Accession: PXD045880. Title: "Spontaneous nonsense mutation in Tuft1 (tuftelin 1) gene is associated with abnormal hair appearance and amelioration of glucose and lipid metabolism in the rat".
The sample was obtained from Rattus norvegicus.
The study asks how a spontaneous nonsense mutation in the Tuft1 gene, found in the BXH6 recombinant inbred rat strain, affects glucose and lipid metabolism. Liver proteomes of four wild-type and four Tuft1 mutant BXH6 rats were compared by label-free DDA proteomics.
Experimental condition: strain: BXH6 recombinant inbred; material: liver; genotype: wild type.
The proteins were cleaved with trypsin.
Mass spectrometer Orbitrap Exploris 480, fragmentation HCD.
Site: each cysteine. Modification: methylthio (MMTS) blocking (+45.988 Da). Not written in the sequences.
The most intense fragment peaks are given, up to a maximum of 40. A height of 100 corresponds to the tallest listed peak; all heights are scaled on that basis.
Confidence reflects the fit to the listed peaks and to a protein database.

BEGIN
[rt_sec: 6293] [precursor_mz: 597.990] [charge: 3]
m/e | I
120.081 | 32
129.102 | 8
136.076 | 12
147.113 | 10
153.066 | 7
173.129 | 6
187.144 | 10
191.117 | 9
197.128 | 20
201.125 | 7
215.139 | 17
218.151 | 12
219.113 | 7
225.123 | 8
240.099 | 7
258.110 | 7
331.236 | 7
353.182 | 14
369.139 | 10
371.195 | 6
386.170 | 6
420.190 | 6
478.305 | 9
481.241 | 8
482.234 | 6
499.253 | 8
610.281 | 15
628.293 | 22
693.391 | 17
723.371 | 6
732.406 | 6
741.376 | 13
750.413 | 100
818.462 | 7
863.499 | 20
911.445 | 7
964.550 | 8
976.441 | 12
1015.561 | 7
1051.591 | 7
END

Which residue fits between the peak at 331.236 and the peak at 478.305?
They sit 147.069 apart, and that matches phenylalanine (F) (residue mass 147.068).

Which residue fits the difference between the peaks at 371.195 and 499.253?
The spacing of 128.058 matches glutamine (Q), whose residue mass is 128.059.

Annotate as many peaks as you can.
y1 +K 147.113, y2 +A 218.151, y3 +L 331.236, y4 +F 478.305, y6 +SQ 693.391, y7 +G 750.413, y8 +L 863.499, y9 +T 964.550, y10 +S 1051.591, b3 +ELQ 371.195, b4 +Q 499.253, b5 +E 628.293, b6 +L 741.376, y1-H2O 129.102, y2-NH3 201.125, y7-H2O 732.406, b2-H2O 225.123, b3-H2O 353.182, b4-H2O 481.241, b4-NH3 482.234, b5-H2O 610.281, b6-H2O 723.371, b8-H2O 911.445, a2 215.139, int. QE-H2O 240.099, int. QE 258.110, int. QQE 386.170, int. GSQF 420.190, imm. F 120.081

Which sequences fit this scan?
1) ELQQELSTLGSQFLAK: high, 99%

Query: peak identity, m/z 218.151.
The peak at m/z 218.151 is y2: the last 2 residues (AK), charge 1+.

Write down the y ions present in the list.
y1, y2, y3, y4, y6, y7, y8, y9 and y10.